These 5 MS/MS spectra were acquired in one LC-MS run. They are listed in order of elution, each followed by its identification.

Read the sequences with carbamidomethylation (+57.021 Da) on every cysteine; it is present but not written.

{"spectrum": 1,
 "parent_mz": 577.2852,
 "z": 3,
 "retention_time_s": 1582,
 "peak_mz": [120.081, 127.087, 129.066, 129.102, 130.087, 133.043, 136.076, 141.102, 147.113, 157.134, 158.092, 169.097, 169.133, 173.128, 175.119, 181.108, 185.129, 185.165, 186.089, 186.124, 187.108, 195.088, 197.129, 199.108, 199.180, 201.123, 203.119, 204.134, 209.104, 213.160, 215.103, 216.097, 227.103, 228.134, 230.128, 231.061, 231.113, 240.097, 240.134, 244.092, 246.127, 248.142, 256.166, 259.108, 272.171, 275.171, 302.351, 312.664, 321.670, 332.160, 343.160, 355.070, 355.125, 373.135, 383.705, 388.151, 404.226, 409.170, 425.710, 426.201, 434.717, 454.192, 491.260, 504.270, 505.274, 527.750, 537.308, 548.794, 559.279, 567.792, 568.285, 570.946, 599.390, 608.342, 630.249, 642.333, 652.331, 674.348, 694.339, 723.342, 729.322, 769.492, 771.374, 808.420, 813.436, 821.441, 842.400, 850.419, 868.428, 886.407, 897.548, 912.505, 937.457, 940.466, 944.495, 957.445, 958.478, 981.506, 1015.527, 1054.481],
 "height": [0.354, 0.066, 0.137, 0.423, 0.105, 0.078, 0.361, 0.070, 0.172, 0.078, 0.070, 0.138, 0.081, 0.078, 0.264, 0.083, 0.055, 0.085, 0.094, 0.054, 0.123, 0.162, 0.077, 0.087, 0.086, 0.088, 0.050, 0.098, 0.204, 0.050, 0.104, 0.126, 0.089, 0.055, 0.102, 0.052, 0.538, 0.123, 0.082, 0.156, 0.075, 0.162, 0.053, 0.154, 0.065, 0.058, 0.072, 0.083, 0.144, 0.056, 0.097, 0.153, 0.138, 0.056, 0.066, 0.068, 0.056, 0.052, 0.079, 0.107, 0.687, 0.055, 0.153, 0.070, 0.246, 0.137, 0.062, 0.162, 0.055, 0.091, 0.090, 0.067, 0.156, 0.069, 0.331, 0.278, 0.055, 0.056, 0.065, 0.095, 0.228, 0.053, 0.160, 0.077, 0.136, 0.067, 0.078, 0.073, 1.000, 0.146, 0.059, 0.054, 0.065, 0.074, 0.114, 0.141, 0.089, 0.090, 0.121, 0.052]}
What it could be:
- QFEQDVLPEHTQTR as its M+2 isotope	99%
PTMs: none
Explained intensity: 40%
Residues the ladder does not order: Q1-V6, Q12-T13
Interpreted peaks: [(175.119, "y1"), (404.226, "y3"), (505.274, "y4"), (642.333, "y5"), (321.670, "y5^2"), (771.374, "y6"), (868.428, "y7"), (434.717, "y7^2"), (981.506, "y8"), (491.260, "y8^2"), (158.092, "y1-NH3"), (312.664, "y5-H2O^2"), (850.419, "y7-H2O"), (425.710, "y7-H2O^2"), (426.201, "y7-NH3^2"), (259.108, "b2-NH3"), (388.151, "b3-NH3"), (630.249, "b5-H2O"), (729.322, "b6-H2O"), (842.400, "b7-H2O"), (248.142, "a2"), (570.946, "precursor-NH3^3"), (343.160, "int QDV"), (355.125, "int EQD-H2O"), (373.135, "int EQD"), (120.081, "immonium F")]

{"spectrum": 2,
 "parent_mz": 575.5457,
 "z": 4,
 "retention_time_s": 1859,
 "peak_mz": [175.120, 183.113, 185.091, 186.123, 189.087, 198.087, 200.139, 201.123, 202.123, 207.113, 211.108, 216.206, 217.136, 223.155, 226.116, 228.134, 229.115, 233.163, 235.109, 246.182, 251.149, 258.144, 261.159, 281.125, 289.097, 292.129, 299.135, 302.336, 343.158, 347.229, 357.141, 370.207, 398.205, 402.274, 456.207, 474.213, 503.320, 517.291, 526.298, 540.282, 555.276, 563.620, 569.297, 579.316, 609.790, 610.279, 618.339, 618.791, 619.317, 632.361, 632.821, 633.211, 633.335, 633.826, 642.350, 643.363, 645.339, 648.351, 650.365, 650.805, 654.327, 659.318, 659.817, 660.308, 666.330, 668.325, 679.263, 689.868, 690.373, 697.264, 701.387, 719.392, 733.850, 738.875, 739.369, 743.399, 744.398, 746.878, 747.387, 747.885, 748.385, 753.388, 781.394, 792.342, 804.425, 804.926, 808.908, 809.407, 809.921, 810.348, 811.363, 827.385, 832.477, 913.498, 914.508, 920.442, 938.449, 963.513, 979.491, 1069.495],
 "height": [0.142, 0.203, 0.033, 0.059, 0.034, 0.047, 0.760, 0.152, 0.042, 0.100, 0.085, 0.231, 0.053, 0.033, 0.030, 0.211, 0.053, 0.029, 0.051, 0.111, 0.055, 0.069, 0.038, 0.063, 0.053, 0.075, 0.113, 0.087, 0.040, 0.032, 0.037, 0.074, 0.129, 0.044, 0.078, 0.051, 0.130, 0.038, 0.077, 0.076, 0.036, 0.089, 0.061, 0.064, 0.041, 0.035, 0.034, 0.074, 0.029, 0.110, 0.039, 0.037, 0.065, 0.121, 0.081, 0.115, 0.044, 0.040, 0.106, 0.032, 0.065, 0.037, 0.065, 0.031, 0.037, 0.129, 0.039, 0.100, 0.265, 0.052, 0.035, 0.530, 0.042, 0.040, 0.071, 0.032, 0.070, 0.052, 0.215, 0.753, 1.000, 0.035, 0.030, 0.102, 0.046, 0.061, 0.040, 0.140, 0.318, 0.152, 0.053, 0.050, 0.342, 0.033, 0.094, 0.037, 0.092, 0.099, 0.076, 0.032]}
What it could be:
- EVCHGNLKPSNVMISETGVVK as its M+1 isotope	99%
PTMs: only the fixed ones
Explained intensity: 28%
Residues the ladder does not order: E1-V2, C3-N6, P9-N11, G18-V19, V20-K21
Interpreted peaks: [(246.182, "y2"), (402.274, "y4"), (503.320, "y5"), (632.361, "y6"), (719.392, "y7"), (832.477, "y8"), (963.513, "y9"), (229.115, "b2"), (697.264, "b6"), (810.348, "b7"), (938.449, "b8"), (618.791, "b11^2"), (668.325, "b12^2"), (733.850, "b13^2"), (701.387, "y7-H2O"), (211.108, "b2-H2O"), (679.263, "b6-H2O"), (792.342, "b7-H2O"), (920.442, "b8-H2O"), (609.790, "b11-H2O^2"), (610.279, "b11-NH3^2"), (659.318, "b12-H2O^2"), (659.817, "b12-NH3^2"), (781.394, "b14-H2O^2"), (201.123, "a2"), (258.144, "int TGV"), (281.125, "int PSN-H2O"), (299.135, "int PSN"), (398.205, "int PSNV")]

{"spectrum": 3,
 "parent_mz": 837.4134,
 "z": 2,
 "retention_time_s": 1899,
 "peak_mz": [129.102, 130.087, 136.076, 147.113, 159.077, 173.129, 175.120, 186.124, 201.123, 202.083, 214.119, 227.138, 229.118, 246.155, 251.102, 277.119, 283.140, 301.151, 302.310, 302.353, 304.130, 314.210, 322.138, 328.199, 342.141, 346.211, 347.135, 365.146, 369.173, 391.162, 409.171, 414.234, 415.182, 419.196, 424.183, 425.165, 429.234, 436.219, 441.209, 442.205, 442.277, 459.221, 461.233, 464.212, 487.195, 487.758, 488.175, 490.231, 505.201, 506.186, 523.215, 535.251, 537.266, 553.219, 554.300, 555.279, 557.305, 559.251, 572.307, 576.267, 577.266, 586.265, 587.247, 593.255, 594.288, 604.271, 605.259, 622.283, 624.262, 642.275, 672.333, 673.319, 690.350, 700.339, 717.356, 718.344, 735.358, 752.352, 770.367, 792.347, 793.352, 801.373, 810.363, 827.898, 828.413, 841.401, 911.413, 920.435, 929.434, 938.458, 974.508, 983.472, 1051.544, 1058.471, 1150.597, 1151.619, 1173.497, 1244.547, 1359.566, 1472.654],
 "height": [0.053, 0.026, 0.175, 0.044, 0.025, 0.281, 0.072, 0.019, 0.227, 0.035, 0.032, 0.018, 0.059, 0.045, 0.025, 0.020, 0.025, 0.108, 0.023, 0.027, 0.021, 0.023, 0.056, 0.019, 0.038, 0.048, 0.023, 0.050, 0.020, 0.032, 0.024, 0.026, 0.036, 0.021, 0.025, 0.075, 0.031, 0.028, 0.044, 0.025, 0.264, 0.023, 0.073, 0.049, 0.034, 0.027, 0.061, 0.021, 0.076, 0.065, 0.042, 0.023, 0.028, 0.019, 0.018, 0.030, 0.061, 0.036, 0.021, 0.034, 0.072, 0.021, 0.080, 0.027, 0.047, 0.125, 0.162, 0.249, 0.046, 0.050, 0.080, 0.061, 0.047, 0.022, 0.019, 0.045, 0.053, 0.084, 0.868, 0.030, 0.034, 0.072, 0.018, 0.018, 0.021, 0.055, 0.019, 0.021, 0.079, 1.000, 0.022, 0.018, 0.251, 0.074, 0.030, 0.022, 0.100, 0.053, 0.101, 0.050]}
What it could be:
- SAYSNVIPAPPDDQAK as its M+1 isotope	99%
PTMs: none
Explained intensity: 66%
Residues the ladder does not order: S1-A2, Q14-A15
Interpreted peaks: [(147.113, "y1"), (346.211, "y3"), (461.233, "y4"), (576.267, "y5"), (673.319, "y6"), (770.367, "y7"), (841.401, "y8"), (938.458, "y9"), (1051.544, "y10"), (1150.597, "y11"), (159.077, "b2"), (322.138, "b3"), (409.171, "b4"), (523.215, "b5"), (622.283, "b6"), (735.358, "b7"), (129.102, "y1-H2O"), (130.087, "y1-NH3"), (201.123, "y2-NH3"), (328.199, "y3-H2O"), (752.352, "y7-H2O"), (920.435, "y9-H2O"), (304.130, "b3-H2O"), (391.162, "b4-H2O"), (505.201, "b5-H2O"), (506.186, "b5-NH3"), (604.271, "b6-H2O"), (605.259, "b6-NH3"), (717.356, "b7-H2O"), (718.344, "b7-NH3"), (983.472, "b10-NH3"), (594.288, "a6"), (827.898, "precursor-H2O^2"), (828.413, "precursor-NH3^2"), (186.124, "int NV-CO"), (202.083, "int SN"), (214.119, "int NV"), (251.102, "int YS"), (283.140, "int SNV-H2O"), (301.151, "int SNV"), (347.135, "int YSN-H2O"), (365.146, "int YSN"), (414.234, "int SNVI"), (425.165, "int PPDD"), (464.212, "int YSNV"), (593.255, "int PAPPDD"), (624.262, "int PPDDQA"), (136.076, "immonium Y"), (577.266, "y5 13C")]

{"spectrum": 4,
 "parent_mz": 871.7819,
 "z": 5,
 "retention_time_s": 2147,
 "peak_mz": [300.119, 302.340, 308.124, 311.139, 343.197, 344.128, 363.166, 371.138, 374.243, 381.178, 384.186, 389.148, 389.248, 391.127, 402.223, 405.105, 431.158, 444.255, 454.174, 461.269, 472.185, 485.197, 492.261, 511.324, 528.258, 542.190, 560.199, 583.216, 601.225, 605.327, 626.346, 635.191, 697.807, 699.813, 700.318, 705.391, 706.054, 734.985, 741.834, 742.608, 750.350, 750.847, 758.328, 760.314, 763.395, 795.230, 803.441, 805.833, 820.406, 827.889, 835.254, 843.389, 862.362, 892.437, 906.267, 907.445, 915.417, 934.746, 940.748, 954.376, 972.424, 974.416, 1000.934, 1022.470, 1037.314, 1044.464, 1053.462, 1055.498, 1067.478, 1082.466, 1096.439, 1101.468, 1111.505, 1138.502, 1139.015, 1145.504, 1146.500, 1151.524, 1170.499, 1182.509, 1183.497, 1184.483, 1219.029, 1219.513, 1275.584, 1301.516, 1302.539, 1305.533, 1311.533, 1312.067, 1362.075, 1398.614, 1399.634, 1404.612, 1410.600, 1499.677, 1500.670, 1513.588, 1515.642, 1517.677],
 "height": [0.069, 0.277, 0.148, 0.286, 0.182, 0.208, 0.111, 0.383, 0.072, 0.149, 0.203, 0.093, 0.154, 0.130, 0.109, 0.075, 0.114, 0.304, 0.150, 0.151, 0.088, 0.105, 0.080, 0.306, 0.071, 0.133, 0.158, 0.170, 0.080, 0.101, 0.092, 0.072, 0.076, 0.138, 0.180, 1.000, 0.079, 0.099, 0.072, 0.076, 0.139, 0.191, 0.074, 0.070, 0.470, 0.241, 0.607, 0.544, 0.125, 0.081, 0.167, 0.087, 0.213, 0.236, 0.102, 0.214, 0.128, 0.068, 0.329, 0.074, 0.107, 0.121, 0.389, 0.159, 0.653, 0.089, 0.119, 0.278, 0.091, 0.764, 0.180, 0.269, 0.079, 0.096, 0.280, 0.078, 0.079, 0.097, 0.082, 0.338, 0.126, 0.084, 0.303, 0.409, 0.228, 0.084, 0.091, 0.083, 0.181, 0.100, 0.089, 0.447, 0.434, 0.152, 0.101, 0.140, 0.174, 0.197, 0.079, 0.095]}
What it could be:
- EVCTECEDPKALTPTGQCIYGCEHLEGYYEGTSEGGKK as its M+2 isotope	90%
PTMs: only the fixed ones
Explained intensity: 36%
Residues the ladder does not order: E1-C3, T4-A11, T15-Q17, C22-E23, H24-L25, G27-Y28, G31-T32, S33-E34, G35-K38
Interpreted peaks: [(389.248, "y4"), (605.327, "y6"), (763.395, "y8"), (892.437, "y9"), (1055.498, "y10"), (528.258, "y10^2"), (1275.584, "y12"), (1404.612, "y13"), (827.889, "y15^2"), (972.424, "y17^2"), (1000.934, "y18^2"), (1082.466, "y19^2"), (1139.015, "y20^2"), (1219.029, "y21^2"), (1362.075, "y24^2"), (1410.600, "y25^2"), (940.748, "y25^3"), (974.416, "y26^3"), (1517.677, "y27^2"), (389.148, "b3"), (1499.677, "y14-H2O"), (1500.670, "y14-NH3"), (750.350, "y14-H2O^2"), (750.847, "y14-NH3^2"), (1302.539, "y23-H2O^2"), (371.138, "b3-H2O"), (472.185, "b4-H2O"), (601.225, "b5-H2O"), (1301.516, "b11-H2O"), (1515.642, "b13-H2O"), (758.328, "b13-H2O^2"), (384.186, "int PTGQ"), (391.127, "int CTE"), (405.105, "int CED"), (511.324, "int PKALT")]

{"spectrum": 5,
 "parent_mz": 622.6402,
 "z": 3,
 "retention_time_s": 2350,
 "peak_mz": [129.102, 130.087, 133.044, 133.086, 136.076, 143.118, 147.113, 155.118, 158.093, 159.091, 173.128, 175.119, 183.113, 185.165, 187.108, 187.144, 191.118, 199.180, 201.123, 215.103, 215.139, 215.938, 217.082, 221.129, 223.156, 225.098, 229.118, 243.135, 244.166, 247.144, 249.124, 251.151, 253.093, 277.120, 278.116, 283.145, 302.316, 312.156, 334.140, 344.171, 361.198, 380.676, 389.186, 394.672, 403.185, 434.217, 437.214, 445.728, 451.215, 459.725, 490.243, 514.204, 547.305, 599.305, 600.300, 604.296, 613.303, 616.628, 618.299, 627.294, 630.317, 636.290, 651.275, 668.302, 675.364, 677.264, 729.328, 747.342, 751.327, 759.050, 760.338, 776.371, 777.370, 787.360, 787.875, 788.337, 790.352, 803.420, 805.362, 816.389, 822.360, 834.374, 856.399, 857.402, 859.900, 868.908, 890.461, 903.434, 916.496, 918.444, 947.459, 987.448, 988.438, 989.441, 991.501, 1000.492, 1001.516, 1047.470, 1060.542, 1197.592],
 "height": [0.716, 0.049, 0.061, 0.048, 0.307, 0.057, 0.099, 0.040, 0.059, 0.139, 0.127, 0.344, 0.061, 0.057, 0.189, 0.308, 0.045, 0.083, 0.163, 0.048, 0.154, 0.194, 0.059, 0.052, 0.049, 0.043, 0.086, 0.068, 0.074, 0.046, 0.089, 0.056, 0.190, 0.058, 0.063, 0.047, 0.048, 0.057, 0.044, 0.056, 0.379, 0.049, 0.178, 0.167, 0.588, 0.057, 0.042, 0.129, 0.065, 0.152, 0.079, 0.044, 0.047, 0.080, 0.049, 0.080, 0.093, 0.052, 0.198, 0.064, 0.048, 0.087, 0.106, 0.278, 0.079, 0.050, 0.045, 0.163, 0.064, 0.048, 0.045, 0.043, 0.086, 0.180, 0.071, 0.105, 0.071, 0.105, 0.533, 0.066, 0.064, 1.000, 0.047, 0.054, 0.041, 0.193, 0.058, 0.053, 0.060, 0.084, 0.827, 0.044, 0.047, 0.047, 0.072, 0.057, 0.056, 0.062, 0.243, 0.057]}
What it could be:
- KYNFDHLLSEQEWR as its M+1 isotope	99%
PTMs: none
Explained intensity: 58%
Residues the ladder does not order: Y2-D5
Interpreted peaks: [(175.119, "y1"), (361.198, "y2"), (490.243, "y3"), (618.299, "y4"), (747.342, "y5"), (834.374, "y6"), (947.459, "y7"), (1060.542, "y8"), (1197.592, "y9"), (599.305, "y9^2"), (868.908, "y13^2"), (668.302, "b5"), (805.362, "b6"), (403.185, "b6^2"), (918.444, "b7"), (459.725, "b7^2"), (158.093, "y1-NH3"), (344.171, "y2-NH3"), (729.328, "y5-H2O"), (859.900, "y13-H2O^2"), (651.275, "b5-NH3"), (788.337, "b6-NH3"), (394.672, "b6-NH3^2"), (451.215, "b7-NH3^2"), (777.370, "a6"), (616.628, "precursor-NH3^3"), (173.128, "int LS-CO"), (183.113, "int LS-H2O"), (201.123, "int LS"), (217.082, "int SE"), (223.156, "int HL-CO"), (225.098, "int DH-CO"), (251.151, "int HL"), (253.093, "int DH"), (278.116, "int YN"), (514.204, "int NFDH"), (136.076, "immonium Y"), (159.091, "immonium W")]

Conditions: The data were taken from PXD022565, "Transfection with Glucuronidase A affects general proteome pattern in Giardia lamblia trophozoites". The analysed material came from Giardia duodenalis assemblage B. Conditions of this sample: strain: WBC6; material: trophozoites; genotype: wild type (untransfected); medium: modified TYI-S-33. Protein cleavage by trypsin. Acquisition details: instrument Q Exactive HF, fragmentation HCD.